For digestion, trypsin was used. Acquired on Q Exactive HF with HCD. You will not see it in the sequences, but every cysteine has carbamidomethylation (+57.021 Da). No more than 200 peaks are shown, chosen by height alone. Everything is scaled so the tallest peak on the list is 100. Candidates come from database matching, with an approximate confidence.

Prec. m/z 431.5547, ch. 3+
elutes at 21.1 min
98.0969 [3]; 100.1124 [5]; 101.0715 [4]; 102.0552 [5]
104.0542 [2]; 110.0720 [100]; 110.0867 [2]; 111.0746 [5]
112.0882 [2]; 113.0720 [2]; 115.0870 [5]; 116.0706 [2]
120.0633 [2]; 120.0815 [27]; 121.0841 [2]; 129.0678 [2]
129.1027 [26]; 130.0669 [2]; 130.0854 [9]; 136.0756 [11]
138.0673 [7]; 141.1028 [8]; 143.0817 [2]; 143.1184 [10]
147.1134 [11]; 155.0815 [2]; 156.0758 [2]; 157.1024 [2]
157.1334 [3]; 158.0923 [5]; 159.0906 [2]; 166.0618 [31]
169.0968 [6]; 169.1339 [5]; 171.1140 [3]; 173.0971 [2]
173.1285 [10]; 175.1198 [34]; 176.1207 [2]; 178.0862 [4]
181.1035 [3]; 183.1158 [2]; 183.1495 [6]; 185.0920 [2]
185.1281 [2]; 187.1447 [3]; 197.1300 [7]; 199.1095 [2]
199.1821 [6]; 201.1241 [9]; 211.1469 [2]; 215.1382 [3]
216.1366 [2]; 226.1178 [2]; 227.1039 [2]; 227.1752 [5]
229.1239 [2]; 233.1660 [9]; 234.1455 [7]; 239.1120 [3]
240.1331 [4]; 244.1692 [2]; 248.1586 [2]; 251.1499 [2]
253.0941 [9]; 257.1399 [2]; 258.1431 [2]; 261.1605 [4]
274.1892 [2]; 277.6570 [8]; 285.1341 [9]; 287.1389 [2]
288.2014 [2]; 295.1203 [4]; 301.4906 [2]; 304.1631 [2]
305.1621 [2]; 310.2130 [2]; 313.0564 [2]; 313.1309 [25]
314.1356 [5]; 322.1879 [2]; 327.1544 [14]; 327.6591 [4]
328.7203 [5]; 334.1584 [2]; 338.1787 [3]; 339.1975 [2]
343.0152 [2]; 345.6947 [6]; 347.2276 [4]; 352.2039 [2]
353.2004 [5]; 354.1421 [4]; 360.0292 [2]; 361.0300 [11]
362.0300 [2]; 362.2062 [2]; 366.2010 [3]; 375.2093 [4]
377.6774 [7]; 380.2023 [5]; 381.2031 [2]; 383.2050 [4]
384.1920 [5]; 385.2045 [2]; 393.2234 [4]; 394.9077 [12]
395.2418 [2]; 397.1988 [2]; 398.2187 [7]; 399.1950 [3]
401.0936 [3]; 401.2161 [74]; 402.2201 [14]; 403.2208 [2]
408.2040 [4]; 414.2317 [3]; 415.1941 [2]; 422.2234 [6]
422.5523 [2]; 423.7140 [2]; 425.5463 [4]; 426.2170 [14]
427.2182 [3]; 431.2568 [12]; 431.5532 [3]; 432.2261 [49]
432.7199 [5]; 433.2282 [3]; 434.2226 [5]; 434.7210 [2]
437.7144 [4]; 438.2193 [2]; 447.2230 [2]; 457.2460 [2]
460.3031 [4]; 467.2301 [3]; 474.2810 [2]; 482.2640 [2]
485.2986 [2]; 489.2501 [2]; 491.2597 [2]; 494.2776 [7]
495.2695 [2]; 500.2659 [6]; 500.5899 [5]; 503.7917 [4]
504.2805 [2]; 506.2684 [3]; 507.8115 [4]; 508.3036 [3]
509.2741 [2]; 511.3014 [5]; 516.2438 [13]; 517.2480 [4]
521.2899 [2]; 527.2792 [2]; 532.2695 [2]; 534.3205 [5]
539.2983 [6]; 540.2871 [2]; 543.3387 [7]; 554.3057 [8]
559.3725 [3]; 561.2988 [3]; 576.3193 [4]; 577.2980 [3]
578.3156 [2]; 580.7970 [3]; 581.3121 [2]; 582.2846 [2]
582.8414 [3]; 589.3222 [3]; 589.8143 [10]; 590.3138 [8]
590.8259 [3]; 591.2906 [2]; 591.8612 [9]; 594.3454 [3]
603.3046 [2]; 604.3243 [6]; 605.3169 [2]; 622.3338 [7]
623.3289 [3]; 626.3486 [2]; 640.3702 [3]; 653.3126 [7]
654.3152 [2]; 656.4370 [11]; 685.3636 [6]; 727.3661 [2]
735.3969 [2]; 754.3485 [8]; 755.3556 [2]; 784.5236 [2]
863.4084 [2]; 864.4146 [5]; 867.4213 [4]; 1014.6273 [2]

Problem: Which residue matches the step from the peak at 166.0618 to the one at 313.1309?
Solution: Peak-to-peak difference 147.0691; matches phenylalanine (F), residue mass 147.0684.

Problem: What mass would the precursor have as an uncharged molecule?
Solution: Multiplying (m/z − 1.00728) by 3 gives a neutral mass of 1291.642 Da.

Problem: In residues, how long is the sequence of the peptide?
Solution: Residue count: 10.

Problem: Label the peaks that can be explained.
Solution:
- 175.1198: y1 +R
- 304.1631: y2 +E
- 401.2161: y3 +P
- 516.2438: y4 +D
- 653.3126: y5 +H
- 327.1544: y5²⁺
- 754.3485: y6 +T
- 377.6774: y6²⁺
- 867.4213: y7 +L
- 434.2226: y7²⁺
- 166.0618: b1 +(+27.99)-H
- 313.1309: b2 +F
- 426.2170: b3 +I
- 539.2983: b4 +L
- 158.0923: y1-NH3
- 287.1389: y2-NH3
- 383.2050: y3-H2O
- 384.1920: y3-NH3
- 295.1203: b2-H2O
- 408.2040: b3-H2O
- 521.2899: b4-H2O
- 622.3338: b5-H2O
- 380.2023: b6-H2O²⁺
- 437.7144: b7-H2O²⁺
- 138.0673: a1
- 285.1341: a2
- 398.2187: a3
- 511.3014: a4
- 425.5463: precursor-H2O³⁺
- 431.5532: precursor³⁺
- 187.1447: internal LT-CO
- 197.1300: internal LT-H2O
- 199.1095: internal PE-CO
- 199.1821: internal IL-CO
- 215.1382: internal LT
- 227.1039: internal PE
- 227.1752: internal IL
- 233.1660: internal FI-CO
- 253.0941: internal HD
- 261.1605: internal FI
- 354.1421: internal THD
- 467.2301: internal LTHD
- 102.0552: imm. E
- 110.0720: imm. H
- 112.0882: imm. R-NH3
- 120.0815: imm. F
- 111.0746: imm. H 13C
- 121.0841: imm. F 13C
- 314.1356: b2 13C
- 327.6591: y5²⁺ 13C
- 402.2201: y3 13C
- 403.2208: y3 13C2
- 427.2182: b3 13C
- 434.7210: y7²⁺ 13C
- 438.2193: b7-H2O²⁺ 13C
- 517.2480: y4 13C
- 654.3152: y5 13C
- 755.3556: y6 13C

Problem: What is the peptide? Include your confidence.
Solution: (+27.99)-HFILTHDPER (confidence 90%)

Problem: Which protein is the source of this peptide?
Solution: D-amino-acid oxidase (DAO, P14920), residues 212 to 221.